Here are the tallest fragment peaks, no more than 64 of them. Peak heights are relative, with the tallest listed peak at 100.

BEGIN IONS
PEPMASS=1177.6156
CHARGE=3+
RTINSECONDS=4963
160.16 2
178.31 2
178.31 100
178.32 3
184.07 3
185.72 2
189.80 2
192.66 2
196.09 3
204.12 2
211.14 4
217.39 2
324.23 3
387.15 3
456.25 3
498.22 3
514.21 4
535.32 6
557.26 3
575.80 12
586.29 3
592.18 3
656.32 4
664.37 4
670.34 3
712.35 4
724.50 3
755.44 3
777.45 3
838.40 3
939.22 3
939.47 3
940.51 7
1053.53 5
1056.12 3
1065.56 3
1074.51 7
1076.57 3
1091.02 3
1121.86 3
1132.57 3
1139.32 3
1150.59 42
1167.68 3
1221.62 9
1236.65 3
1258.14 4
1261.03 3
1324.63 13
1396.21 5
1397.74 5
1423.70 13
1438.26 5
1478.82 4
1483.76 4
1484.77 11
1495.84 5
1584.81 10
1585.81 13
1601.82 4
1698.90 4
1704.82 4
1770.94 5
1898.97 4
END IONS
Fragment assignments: 1053.53 y9, 1150.59 y10 +P, 575.80 y10^2+, 1221.62 y11 +A, 1324.63 y12 +C, 1423.70 y13 +V, 712.35 y13^2+, 1601.82 y31^2+, 1495.84 b15, 940.51 b19^2+, 838.40 y7-NH3, 1132.57 y10-H2O, 498.22 b5-NH3, 1478.82 b15-NH3, 514.21 int. PADTE
Likeliest peptide: QSLGELIGTLNAAKVPADTEVVCAPPTAYIDFAR - low, 60%; else anything else - low, 40%
Neutral mass: 3529.825 Da

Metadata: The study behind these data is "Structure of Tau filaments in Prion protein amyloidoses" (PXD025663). Sample: Homo sapiens. Conditions of this sample: material: frontal cortex; clinical group: Alzheimer disease; extract: sarkosyl-insoluble Tau fraction. Digestion enzyme: trypsin. MS instrument: Orbitrap Fusion Lumos | fragmentation: HCD.